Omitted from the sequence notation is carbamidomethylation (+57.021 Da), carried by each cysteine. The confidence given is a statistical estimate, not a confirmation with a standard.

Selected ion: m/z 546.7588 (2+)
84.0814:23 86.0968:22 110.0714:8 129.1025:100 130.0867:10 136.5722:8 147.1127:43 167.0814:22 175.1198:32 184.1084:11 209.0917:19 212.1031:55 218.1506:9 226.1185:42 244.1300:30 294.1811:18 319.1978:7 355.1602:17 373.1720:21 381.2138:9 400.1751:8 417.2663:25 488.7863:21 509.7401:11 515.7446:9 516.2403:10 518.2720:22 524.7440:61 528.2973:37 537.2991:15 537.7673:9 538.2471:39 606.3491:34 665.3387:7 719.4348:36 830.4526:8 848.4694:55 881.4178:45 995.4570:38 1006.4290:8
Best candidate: PNSEFHSFK
Conf.: 99%
Calculated mass: 1091.5036 Da
Error: -0.5 ppm
Share of listed intensity explained: 44%
Bond coverage: 7 of 8
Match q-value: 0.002
Protein: alanine transaminase (PSYICH_LOCUS15622, A0A9P0GGT7)
Residues: 312-320
Taxon: Psylliodes chrysocephalus
Precursor neutral mass: 1091.503 Da
Order not shown by the fragments: S3-E4
Fragment assignments: [(84.0814, "immonium K-NH3"), (110.0714, "immonium H"), (129.1025, "y(1)-H2O+"), (130.0867, "y(1)-NH3+"), (147.1127, "y(1)+"), (184.1084, "a(2)+"), (212.1031, "b(2)+"), (294.1811, "y(2)+"), (381.2138, "y(3)+"), (400.1751, "b(7)++"), (518.2720, "y(4)+"), (538.2471, "precursor-NH3++"), (665.3387, "y(5)+"), (881.4178, "y(7)+"), (995.4570, "y(8)+")]

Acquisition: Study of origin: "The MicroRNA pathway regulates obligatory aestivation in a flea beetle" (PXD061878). Taxon: Psylliodes chrysocephalus. The proteins had been digested by trypsin. The measurements used Q Exactive as the mass spectrometer and HCD for fragmentation.